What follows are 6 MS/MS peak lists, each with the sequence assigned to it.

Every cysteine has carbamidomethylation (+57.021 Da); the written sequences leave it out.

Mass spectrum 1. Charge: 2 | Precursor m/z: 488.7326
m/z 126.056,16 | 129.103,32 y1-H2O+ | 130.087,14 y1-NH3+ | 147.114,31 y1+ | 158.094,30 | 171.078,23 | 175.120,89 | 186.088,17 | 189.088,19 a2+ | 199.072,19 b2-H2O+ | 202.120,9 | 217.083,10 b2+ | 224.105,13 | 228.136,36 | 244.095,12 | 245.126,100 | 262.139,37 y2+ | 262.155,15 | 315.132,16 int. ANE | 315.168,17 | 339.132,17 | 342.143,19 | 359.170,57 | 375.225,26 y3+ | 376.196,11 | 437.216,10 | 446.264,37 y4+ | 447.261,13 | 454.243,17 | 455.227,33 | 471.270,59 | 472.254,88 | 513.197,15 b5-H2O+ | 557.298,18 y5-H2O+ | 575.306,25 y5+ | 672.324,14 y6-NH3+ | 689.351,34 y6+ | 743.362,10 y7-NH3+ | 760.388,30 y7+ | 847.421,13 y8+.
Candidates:
* ESANEALDK (confidence 99%)
PTMs: none
Theoretical neutral mass: 975.4509 Da
Error: -0.3 ppm
Matched intensity: 36%
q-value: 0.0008
Observed mass: 975.451 Da

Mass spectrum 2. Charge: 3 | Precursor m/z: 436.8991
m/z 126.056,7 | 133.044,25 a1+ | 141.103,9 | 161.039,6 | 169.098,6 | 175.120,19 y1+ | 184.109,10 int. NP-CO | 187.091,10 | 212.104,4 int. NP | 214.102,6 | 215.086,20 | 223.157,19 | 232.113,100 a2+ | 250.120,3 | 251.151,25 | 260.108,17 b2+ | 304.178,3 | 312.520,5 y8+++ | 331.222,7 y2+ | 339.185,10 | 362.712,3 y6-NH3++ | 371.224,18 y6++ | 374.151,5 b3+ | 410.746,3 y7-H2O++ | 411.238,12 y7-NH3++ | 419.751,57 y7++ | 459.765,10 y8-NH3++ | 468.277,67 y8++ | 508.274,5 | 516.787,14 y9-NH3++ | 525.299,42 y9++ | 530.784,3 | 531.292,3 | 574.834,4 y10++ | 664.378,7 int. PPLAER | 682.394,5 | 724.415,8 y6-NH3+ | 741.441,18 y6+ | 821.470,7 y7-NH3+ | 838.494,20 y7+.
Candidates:
* CVNPPPLAERR (confidence 99%)
PTMs: only the fixed ones
Theoretical neutral mass: 1307.6768 Da
Error: -1.0 ppm
Matched intensity: 77%
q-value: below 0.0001
Observed mass: 1307.675 Da

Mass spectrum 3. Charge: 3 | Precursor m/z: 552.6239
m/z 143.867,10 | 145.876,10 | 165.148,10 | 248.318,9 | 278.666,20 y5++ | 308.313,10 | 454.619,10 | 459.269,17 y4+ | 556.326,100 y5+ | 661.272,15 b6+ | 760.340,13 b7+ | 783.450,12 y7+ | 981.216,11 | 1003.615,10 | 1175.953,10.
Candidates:
* SPMVMDVLNIPGVQR (confidence 90%)
PTMs: none
Theoretical neutral mass: 1654.8535 Da
Error: -2.2 ppm
Matched intensity: 66%
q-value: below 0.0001
Observed mass: 1654.850 Da

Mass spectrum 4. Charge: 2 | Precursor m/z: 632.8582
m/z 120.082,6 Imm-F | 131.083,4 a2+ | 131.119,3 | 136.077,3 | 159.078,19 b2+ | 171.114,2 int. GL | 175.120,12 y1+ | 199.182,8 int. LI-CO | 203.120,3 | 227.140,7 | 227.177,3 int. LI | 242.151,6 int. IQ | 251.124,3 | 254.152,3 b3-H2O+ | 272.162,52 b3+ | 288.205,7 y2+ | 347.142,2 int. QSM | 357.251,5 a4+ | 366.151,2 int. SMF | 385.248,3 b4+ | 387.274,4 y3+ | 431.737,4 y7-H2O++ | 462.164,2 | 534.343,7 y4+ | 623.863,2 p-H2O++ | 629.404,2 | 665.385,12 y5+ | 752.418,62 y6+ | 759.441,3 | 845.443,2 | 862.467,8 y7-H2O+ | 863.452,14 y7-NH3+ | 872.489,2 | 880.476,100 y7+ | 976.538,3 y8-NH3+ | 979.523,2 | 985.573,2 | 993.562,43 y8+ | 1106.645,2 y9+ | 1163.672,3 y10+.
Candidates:
* TGLIQSMFVLR (confidence 99%)
PTMs: none
Theoretical neutral mass: 1263.7009 Da
Error: +0.7 ppm
Matched intensity: 92%
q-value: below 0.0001
Observed mass: 1263.702 Da

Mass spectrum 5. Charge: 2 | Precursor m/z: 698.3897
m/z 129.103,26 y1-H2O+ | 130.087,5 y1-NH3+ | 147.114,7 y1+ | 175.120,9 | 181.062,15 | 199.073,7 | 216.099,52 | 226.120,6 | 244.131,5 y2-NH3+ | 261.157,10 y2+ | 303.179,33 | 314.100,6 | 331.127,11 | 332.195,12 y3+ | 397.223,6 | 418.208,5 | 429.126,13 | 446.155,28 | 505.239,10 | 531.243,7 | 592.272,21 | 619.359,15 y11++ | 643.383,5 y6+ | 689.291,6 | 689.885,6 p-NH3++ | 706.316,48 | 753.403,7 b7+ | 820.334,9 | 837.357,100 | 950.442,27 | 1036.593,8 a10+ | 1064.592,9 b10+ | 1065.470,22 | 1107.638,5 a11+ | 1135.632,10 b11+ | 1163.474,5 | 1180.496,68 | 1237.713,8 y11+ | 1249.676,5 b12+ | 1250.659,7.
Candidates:
* GTPLNRNPTIANK (confidence 90%)
PTMs: none
Theoretical neutral mass: 1394.7630 Da
Error: +1.3 ppm
Matched intensity: 21%
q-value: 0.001
Observed mass: 1394.765 Da

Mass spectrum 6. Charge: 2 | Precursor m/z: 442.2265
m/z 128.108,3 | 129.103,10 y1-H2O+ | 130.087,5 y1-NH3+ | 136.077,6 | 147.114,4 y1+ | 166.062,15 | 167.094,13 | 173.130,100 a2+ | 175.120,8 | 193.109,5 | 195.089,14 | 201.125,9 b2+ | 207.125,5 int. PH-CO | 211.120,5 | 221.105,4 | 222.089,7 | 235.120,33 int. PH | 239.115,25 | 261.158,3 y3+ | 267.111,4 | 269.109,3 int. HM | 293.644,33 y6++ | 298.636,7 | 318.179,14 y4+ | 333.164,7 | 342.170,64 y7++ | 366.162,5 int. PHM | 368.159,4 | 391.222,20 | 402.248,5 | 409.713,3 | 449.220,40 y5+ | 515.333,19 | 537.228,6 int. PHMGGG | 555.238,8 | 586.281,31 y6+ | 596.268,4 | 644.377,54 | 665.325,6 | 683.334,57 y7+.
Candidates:
* SLPHMGGGK (confidence 99%)
PTMs: none
Theoretical neutral mass: 882.4382 Da
Error: +0.3 ppm
Matched intensity: 63%
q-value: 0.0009
Observed mass: 882.438 Da

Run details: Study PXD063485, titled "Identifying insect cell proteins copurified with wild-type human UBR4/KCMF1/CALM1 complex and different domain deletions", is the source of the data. The origin of the sample is Trichoplusia ni. Conditions of this sample: strain: High Five cells; material: purified recombinant human UBR4/KCMF1/CALM1 complex with copurified insect proteins; extract: HisTrap affinity and size-exclusion purification. The digest was prepared with trypsin. Fragment spectra were generated by HCD and measured on Orbitrap Exploris 480.